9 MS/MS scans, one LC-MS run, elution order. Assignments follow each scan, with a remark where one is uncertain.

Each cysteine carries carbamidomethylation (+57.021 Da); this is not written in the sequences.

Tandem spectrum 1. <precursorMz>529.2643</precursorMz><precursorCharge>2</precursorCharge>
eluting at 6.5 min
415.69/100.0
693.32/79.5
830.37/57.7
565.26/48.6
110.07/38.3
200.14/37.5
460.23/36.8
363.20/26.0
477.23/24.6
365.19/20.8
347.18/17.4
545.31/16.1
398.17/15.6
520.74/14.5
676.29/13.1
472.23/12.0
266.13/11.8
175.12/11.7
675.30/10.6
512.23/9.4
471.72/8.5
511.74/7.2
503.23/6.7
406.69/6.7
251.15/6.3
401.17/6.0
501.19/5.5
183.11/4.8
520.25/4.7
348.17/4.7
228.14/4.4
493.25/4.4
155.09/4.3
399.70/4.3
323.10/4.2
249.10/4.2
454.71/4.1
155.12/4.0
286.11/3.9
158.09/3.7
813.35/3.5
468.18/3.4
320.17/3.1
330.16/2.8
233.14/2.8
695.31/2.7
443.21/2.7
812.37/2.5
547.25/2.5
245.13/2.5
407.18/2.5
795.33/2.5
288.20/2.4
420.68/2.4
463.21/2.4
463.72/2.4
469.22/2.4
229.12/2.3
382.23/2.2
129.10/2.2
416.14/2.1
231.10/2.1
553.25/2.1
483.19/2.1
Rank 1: NLHQSN(+0.98)TSR, 90%
PTMs: deamidation on N6
Calculated mass: 1056.4948 Da
Protein's organism: Homo sapiens
Measured neutral mass: 1056.514 Da
Annotated peaks:
ion	m/z
imm. H	110.07
y1-NH3	158.09
y1	175.12
a2	200.14
b2	228.14
y2-NH3	245.13
LH internal	251.15
HQ internal	266.13
b3-H2O	347.18
b3-NH3	348.17
y3	363.20
b3	365.19
y7-H2O++	406.69
y7-NH3++	407.18
y7++	415.69
y8-NH3++	463.72
HQSN(+0.98) internal	468.18
y8++	472.23
b4	493.25
prec-H2O++	520.25
prec-NH3++	520.74
y5-H2O	547.25
y5	565.26
y6-H2O	675.30
y6-NH3	676.29
y6	693.32
b6	695.31
y7-H2O	812.37
y7-NH3	813.35
y7	830.37

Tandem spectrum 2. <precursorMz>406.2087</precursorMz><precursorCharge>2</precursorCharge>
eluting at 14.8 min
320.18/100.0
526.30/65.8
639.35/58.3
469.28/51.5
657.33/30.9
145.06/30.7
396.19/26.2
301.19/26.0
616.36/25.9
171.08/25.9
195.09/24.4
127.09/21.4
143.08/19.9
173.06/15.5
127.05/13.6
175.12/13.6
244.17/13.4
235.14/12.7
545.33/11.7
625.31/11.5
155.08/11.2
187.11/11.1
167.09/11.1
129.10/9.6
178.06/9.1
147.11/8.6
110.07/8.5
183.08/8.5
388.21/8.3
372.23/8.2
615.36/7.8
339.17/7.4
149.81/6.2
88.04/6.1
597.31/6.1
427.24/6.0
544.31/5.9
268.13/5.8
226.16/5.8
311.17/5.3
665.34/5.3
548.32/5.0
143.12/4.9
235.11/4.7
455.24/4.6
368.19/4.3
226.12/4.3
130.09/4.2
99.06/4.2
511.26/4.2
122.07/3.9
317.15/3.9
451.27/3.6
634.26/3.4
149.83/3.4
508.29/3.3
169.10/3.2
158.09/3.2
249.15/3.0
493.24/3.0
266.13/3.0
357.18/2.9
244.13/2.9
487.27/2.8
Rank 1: none found
Measured neutral mass: 810.403 Da

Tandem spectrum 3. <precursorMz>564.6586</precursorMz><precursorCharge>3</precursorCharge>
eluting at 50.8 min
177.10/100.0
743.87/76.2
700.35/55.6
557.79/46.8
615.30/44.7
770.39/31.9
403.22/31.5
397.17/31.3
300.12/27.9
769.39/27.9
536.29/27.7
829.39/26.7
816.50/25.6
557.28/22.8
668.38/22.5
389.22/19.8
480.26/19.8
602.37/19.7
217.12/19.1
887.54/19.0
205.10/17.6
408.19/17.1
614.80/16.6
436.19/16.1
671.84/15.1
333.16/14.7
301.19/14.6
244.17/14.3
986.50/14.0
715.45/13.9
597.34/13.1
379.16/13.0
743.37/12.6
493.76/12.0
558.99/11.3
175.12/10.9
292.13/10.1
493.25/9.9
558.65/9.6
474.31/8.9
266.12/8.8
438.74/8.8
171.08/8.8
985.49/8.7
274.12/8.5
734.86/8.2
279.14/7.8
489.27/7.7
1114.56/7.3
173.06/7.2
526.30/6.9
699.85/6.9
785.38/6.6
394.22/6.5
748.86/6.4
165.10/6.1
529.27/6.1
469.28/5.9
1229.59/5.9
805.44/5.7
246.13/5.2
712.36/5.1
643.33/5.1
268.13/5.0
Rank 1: IVRPSN(+0.98)HATIQSIVR, 90%
PTMs: deamidation on N6
Calculated mass: 1690.9479 Da
Protein's organism: Homo sapiens
Measured neutral mass: 1690.954 Da
Annotated peaks:
ion	m/z
y1	175.12
b7-H2O++	394.22
b7++	403.22
b8++	438.74
y4	474.31
b9-H2O++	480.26
b9++	489.27
prec-H2O+++	558.65
prec-NH3+++	558.99
y5	602.37
b6	668.38
y6	715.45
b7	805.44
y7	816.50
y8	887.54

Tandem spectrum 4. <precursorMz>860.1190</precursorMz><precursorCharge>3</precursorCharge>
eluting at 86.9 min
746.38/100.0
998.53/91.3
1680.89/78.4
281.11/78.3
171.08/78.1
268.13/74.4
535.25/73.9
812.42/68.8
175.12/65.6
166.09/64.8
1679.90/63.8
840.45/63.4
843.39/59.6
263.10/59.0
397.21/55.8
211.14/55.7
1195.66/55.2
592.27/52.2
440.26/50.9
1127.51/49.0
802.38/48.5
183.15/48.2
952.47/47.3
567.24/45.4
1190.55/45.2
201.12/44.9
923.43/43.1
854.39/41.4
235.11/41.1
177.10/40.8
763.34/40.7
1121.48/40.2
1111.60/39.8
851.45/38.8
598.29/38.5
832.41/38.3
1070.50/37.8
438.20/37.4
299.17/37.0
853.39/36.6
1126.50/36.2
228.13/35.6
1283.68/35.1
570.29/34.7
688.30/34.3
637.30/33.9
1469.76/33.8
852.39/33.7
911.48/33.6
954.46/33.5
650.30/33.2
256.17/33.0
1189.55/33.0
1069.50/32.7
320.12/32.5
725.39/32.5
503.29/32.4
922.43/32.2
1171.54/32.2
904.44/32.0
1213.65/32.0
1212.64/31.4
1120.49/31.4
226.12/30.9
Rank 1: GVVTDEQGIPIAN(+0.98)ATISVSGIN(+0.98)HGVK, 85%
PTMs: deamidation on N13 and deamidation on N22
Calculated mass: 2577.3286 Da
Protein's organism: Homo sapiens
Measured neutral mass: 2577.335 Da
Annotated peaks:
ion	m/z
b3	256.17
y4	440.26
y7	725.39
y8	812.42
y17++	840.45
y9	911.48
y10	998.53
y11	1111.60
y12	1212.64
y12 M+1	1213.65
y13	1283.68
y15	1469.76
y17	1679.90
y17 M+1	1680.89

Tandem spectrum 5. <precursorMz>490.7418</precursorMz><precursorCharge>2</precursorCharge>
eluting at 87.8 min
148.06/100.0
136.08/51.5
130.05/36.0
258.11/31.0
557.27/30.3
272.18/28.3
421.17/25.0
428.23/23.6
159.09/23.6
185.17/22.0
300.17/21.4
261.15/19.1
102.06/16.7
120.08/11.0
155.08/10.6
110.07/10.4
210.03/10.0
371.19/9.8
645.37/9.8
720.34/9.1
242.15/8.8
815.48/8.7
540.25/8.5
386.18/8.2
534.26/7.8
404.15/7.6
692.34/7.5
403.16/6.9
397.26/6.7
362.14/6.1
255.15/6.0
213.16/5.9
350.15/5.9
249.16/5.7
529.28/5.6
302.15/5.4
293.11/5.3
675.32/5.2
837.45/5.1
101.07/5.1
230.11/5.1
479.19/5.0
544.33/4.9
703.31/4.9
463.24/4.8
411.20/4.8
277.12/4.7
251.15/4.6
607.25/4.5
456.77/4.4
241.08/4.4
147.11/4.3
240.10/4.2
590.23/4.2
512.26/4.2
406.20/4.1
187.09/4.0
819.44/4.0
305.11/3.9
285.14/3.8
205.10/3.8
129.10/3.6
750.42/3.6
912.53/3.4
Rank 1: WIQEYLE, 95%
PTMs: none
Calculated mass: 979.4651 Da
Protein's organism: Homo sapiens
Measured neutral mass: 979.469 Da
Annotated peaks:
ion	m/z
imm. Q	101.07
imm. E	102.06
y1-H2O	130.05
imm. Y	136.08
y1	148.06
imm. W	159.09
QE-CO internal	230.11
QE-H2O internal	240.10
IQ internal	242.15
QE internal	258.11
y2	261.15
a2	272.18
EY internal	293.11
b2	300.17
IQE internal	371.19
QEY-H2O internal	403.16
y3-H2O	406.20
b3-NH3	411.20
QEY internal	421.17
b3	428.23
a4	529.28
IQEY internal	534.26
b4-NH3	540.25
b4	557.27
a5	692.34
b5-NH3	703.31
b5	720.34

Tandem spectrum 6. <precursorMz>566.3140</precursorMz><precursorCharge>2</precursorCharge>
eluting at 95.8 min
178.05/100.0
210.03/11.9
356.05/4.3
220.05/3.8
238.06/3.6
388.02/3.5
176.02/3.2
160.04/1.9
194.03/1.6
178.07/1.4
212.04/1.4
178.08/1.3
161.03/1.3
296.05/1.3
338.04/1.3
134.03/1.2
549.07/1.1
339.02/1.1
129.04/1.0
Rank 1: AAQFGLVGAAGLG, 40%
Measured neutral mass: 1130.613 Da
Annotated peaks: no ion series assigned

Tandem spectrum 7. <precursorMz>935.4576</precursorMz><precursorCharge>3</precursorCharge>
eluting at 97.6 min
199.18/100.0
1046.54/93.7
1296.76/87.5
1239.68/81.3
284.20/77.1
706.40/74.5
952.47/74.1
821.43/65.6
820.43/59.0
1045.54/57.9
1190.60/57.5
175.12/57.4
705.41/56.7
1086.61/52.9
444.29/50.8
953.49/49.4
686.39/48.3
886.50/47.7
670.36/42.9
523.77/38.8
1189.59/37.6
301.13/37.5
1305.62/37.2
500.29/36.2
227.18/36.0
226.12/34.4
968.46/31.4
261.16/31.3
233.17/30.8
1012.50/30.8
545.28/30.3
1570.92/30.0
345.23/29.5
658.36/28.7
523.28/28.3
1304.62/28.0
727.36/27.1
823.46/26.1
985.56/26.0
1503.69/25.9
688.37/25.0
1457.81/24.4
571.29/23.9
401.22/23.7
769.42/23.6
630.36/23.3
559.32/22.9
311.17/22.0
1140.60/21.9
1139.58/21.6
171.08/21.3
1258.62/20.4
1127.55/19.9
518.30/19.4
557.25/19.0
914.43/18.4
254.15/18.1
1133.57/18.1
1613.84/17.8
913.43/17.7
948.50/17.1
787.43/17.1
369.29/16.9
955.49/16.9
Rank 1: IIGIFSGHQWVDM(+15.99)N(+0.98)GSPQDFNVAVR, 65%; or IIGIFSGHQWVDM(+15.99)NGSPQDFN(+0.98)VAVR, 20%
Protein's organism: Homo sapiens
Measured neutral mass: 2803.351 Da
Annotated peaks, taking the likeliest candidate:
ion	m/z
y1	175.12
a2	199.18
b2	227.18
b3	284.20
y3	345.23
y4	444.29
y9++	523.28
y6-NH3	688.37
y6	705.41
y7	820.43
y8	948.50
y9	1045.54
b10	1139.58
b10 M+1	1140.60
y11	1189.59
y12	1304.62
y12 M+1	1305.62

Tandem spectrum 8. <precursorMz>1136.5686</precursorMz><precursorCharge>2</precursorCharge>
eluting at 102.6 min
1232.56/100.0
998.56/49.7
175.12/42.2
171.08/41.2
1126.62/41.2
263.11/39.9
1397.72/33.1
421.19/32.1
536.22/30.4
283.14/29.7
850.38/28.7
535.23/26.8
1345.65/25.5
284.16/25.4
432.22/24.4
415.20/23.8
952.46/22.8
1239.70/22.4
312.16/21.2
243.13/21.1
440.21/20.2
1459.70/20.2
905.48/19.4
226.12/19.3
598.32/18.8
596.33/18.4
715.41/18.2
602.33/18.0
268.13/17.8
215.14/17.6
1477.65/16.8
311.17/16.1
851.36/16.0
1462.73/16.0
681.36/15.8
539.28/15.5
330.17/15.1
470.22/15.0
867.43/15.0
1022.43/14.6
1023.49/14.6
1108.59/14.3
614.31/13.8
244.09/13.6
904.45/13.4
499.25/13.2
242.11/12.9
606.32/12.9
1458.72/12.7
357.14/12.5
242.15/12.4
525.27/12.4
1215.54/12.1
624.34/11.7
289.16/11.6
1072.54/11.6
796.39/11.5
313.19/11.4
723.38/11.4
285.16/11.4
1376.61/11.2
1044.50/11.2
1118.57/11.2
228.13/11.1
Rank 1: IESINQQLLPLGN(+0.98)ISDNMDR isolated at M+1, 35%; or IESIN(+0.98)QQLLPLGN(+0.98)ISDNMDR, 25%; or IESIN(+0.98)QQLLPLGNISDN(+0.98)MDR, 10%; or IESINQ(+0.98)QLLPLGN(+0.98)ISDNMDR, 5%
Measured neutral mass: 2271.123 Da (M+1 peak)
Annotated peaks, taking the likeliest candidate:
ion	m/z
y1	175.12
a2	215.14
b2	243.13
b3-H2O	312.16
b3	330.17
y3	421.19
y4	535.23
b5-H2O	539.28
b7-NH3	796.39
y7	850.38
y9	1022.43
y11-NH3	1215.54
y11	1232.56
y12	1345.65

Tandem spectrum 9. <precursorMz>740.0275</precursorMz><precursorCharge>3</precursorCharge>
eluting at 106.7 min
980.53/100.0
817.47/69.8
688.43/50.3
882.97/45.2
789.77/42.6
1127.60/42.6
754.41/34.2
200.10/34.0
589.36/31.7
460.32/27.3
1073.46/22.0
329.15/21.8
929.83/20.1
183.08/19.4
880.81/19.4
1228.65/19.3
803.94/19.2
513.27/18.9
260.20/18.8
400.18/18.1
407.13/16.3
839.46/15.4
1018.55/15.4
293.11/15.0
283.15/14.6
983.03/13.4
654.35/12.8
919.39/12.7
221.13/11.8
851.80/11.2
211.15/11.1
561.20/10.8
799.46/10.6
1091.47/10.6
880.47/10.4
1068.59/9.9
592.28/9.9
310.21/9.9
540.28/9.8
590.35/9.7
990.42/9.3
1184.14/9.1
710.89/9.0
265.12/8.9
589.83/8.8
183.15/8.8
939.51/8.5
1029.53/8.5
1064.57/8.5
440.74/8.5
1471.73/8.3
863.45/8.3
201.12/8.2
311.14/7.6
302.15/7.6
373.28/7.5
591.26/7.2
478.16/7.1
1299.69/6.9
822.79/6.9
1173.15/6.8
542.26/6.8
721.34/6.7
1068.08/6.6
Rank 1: AQEALSM(+15.99)GN(+0.98)ATFYEVESILK, 95%
PTMs: oxidation on M7 and deamidation on N9
Calculated mass: 2217.0511 Da
Protein's organism: Homo sapiens
Measured neutral mass: 2217.061 Da
Annotated peaks:
ion	m/z
b2-NH3	183.08
b2	200.10
LS internal	201.12
y2	260.20
YE-CO internal	265.12
YE internal	293.11
b3-H2O	311.14
b3	329.15
y3	373.28
b4	400.18
SM(+15.99)GN(+0.98) internal	407.13
y4	460.32
b5	513.27
y5	589.36
y6	688.43
y7-H2O	799.46
y7	817.47
b9	919.39
y8	980.53
b10	990.42
b11-H2O	1073.46
b11	1091.47
y9	1127.60
y10	1228.65
y11	1299.69
y13	1471.73

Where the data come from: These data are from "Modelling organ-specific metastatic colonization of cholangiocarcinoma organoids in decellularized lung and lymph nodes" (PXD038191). This one is from Homo sapiens. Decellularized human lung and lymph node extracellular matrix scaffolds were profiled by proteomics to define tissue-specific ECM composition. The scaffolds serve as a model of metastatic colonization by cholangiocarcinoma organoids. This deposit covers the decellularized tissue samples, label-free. Sample conditions: material: decellularized lung tissue. For digestion, trypsin was used. The measurements used Orbitrap Fusion Lumos as the mass spectrometer and HCD for fragmentation.